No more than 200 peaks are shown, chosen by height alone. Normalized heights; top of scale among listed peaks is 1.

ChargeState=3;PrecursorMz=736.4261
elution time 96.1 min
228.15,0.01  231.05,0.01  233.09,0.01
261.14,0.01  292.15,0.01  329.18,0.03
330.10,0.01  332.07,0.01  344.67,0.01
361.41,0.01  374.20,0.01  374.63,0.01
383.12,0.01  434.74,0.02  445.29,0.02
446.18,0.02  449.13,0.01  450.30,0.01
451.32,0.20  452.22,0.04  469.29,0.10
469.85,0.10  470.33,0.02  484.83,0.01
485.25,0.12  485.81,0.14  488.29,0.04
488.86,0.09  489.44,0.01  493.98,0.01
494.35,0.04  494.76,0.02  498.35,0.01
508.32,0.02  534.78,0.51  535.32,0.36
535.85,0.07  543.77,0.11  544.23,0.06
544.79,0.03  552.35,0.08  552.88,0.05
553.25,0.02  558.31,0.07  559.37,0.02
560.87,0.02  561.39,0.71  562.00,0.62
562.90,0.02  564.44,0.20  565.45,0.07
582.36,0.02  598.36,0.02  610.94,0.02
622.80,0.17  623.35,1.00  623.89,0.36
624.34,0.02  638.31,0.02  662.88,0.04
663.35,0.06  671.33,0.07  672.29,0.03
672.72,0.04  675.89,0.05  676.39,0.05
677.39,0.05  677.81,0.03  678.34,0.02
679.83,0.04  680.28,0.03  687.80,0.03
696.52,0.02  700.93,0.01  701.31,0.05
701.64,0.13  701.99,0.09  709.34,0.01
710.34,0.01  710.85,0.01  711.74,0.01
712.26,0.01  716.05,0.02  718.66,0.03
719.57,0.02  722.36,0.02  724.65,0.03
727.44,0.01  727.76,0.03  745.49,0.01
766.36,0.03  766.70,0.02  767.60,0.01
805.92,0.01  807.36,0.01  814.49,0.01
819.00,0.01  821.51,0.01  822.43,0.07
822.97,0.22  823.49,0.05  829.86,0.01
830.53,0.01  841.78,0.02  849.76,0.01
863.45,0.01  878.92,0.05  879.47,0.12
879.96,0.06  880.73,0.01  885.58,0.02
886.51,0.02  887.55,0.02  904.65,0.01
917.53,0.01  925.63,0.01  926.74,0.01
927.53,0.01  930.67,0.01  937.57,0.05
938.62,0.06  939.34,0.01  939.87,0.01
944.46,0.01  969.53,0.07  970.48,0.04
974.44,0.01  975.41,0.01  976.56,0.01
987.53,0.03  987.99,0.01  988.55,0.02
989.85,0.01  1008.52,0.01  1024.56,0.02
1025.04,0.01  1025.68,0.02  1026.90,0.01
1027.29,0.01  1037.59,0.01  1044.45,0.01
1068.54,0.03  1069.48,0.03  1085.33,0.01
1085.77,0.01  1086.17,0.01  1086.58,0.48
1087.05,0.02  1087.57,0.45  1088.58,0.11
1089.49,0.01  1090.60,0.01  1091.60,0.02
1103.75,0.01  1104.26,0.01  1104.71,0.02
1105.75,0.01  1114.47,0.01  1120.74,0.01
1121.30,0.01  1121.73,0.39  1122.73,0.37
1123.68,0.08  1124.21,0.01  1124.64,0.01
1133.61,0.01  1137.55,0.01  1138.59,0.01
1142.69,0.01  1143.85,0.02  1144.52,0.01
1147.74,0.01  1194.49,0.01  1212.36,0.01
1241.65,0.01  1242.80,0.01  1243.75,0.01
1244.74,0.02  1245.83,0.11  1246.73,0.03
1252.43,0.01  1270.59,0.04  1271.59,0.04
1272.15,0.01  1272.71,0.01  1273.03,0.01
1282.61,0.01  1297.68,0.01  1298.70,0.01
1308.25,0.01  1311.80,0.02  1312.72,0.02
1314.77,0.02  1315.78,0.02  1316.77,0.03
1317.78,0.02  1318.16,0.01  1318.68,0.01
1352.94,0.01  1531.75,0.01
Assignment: (tmtpro)-FGETFTVPSPYILK(tmtpro)
Confidence: 99%
Mods: a TMTpro tag on the N-terminus and a TMTpro tag on K14
Share of listed intensity explained: 31%
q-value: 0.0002
Source protein: Tryptophan--tRNA ligase (trpS, A0A291QEG7)
Residues: 172-185
Residues the ladder does not order: F1-E3, T4-T6, P10-Y11
Fragment assignments: 451.32 -> y1 | 469.29 -> y5^2 | 534.78 -> b7-H2O^2 | 543.77 -> b7^2 | 552.35 -> y7-H2O^2 | 561.39 -> y7^2 | 564.44 -> y2 | 565.45 -> y2 13C | 610.94 -> y8^2 | 638.31 -> b3 | 677.39 -> y3 | 879.47 -> b13^2 | 937.57 -> y5 | 969.53 -> b6-H2O | 970.48 -> b6-H2O 13C | 987.53 -> b6 | 1024.56 -> y6 | 1068.54 -> b7-H2O | 1086.58 -> b7 | 1121.73 -> y7 | 1270.59 -> b9

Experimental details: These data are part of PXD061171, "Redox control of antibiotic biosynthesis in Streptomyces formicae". Material from Streptomyces formicae was analysed. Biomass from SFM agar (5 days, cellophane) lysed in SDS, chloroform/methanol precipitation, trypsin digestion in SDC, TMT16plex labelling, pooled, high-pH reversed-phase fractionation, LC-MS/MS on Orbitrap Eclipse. Sample details: material: whole-cell biomass; medium: SFM agar; time: 5 days growth. Protein digestion was performed with trypsin. Instrument = Orbitrap Eclipse; fragmentation = CID. Expect fragment mass errors of up to 0.5 m/z.